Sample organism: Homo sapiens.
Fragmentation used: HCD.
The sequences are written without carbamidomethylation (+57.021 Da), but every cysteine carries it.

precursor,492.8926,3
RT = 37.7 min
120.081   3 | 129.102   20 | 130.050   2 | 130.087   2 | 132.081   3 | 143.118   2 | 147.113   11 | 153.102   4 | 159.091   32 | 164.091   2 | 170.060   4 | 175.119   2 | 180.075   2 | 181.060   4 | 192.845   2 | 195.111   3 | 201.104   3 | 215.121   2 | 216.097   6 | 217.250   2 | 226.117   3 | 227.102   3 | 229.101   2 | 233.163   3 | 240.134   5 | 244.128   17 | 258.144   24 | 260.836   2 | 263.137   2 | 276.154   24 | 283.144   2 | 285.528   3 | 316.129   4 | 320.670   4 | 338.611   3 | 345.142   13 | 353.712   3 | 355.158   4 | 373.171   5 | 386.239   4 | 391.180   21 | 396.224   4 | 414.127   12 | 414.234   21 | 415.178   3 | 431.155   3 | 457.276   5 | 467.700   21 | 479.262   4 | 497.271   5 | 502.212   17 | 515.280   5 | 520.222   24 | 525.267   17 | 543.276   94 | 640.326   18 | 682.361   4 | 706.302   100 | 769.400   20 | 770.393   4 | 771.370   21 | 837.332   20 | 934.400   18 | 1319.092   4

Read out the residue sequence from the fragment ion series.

Precursor m/z 492.8926 at 3+ works out to 1475.656 Da neutral mass.

For the y series, read from the C-terminus and start from water plus a proton (19.018):
y1 147.113: +128.095 = K
y2 276.154: +129.041 = E
y3 391.180: +115.026 = D
y4 520.222: +129.042 = E
y5 706.302: +186.080 = W
y6 837.332: +131.030 = M
y7 934.400: +97.068 = P
From the end of the y ladder to the whole peptide (MH+): 542.26 = an open gap

We read the b series from the N-terminus, starting from a proton (1.007):
b2 244.128: +243.121 = a mass that would fit D + K, or G + W, or R + S
b4 414.234: +170.106 = a mass that would fit A + V, or G + L/I
b5 543.276: +129.042 = E
b6 640.326: +97.050 = P
b7 771.370: +131.044 = M

So far the sequence reads <243.121><170.106>EPMWEDEK, with masses in place of the unread parts.

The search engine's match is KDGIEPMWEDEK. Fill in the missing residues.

243.121: KD, 243.122 by calculation
170.106: GI, 170.106 by calculation
Peptide mass: 1475.660 Da (calculated).

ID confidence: very strong, 99%
Fragment matches:
* 147.11 = y(1)
* 276.15 = y(2)
* 391.18 = y(3)
* 520.22 = y(4)
* 706.30 = y(5)
* 837.33 = y(6)
* 934.40 = y(7)
* 467.70 = y(7)(2+)
* 244.13 = b(2)
* 414.23 = b(4)
* 543.28 = b(5)
* 640.33 = b(6)
* 320.67 = b(6)(2+)
* 771.37 = b(7)
* 129.10 = y(1)-H2O
* 130.09 = y(1)-NH3
* 258.14 = y(2)-H2O
* 373.17 = y(3)-H2O
* 502.21 = y(4)-H2O
* 345.14 = y(5)-NH3(2+)
* 226.12 = b(2)-H2O
* 227.10 = b(2)-NH3
* 283.14 = b(3)-H2O
* 396.22 = b(4)-H2O
* 525.27 = b(5)-H2O
* 263.14 = b(5)-H2O(2+)
* 386.24 = a(4)
* 515.28 = a(5)
* 201.10 = internal PM-CO
* 229.10 = internal PM
* 316.13 = internal WE
* 415.18 = internal PMW
* 431.16 = internal WED
* 159.09 = immonium W